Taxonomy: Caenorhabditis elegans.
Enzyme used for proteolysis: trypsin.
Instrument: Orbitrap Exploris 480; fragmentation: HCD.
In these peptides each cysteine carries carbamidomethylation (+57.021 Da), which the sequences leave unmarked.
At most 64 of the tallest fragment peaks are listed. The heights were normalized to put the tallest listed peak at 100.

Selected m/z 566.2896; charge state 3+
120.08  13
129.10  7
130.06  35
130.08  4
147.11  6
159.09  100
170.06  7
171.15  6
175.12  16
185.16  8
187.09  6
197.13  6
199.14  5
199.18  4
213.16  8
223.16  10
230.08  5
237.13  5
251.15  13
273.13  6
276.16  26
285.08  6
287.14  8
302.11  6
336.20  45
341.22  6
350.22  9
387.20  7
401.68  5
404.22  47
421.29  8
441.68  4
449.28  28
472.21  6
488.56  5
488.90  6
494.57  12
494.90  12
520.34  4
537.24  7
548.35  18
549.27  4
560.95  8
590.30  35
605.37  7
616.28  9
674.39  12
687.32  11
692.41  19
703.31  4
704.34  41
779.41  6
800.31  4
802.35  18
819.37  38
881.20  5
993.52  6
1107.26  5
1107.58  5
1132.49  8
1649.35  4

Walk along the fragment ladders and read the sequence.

Converting the precursor at m/z 566.2896 (3+) to neutral mass gives 1695.847 Da.

y series, read from the C-terminus, starting from water plus a proton (19.018):
y1 175.12: +156.10 = R
y2 276.16: +101.04 = T
y3 404.22: +128.06 = Q
y4 590.30: +186.08 = W
y5 704.34: +114.04 = N
y6 819.37: +115.03 = D
Delta mass, final y ion to intact peptide (MH+): 877.48 = unidentified residues

b series read N-terminus first; origin at a proton (1.007):
b2 199.14: +198.13 = maybe V + V
b3 336.20: +137.06 = H
b4 449.28: +113.08 = L/I
b5 548.35: +99.07 = V
b6 605.37: +57.02 = G
b7 692.41: +87.04 = S
b9 993.52: +301.11 = a gap that may be D + W (this step gives no order)

From b 692.41, y 819.37 and the neutral mass: 186.08 = W

Putting the steps together: <198.13>HLVGSWDNWQTR. This is not a full sequence. L = Leu or Ile.

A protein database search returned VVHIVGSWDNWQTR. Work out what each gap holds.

198.13: VV, 198.137 by calculation
Total: 1695.848 Da calculated, 1695.847 Da from the precursor.

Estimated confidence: 99%
Annotated peaks:
- 175.12: y1
- 276.16: y2
- 404.22: y3
- 590.30: y4
- 704.34: y5
- 819.37: y6
- 199.14: b2
- 336.20: b3
- 449.28: b4
- 548.35: b5
- 605.37: b6
- 692.41: b7
- 993.52: b9
- 387.20: y3-NH3
- 287.14: y4-NH3 2+
- 687.32: y5-NH3
- 802.35: y6-NH3
- 401.68: y6-NH3 2+
- 616.28: y10-NH3 2+
- 674.39: b7-H2O
- 171.15: a2
- 421.29: a4
- 185.16: internal IV-CO
- 213.16: internal IV
- 223.16: internal HI-CO
- 230.08: internal DN
- 237.13: internal VH
- 251.15: internal HI
- 302.11: internal WD
- 350.22: internal VHI
- 159.09: immonium W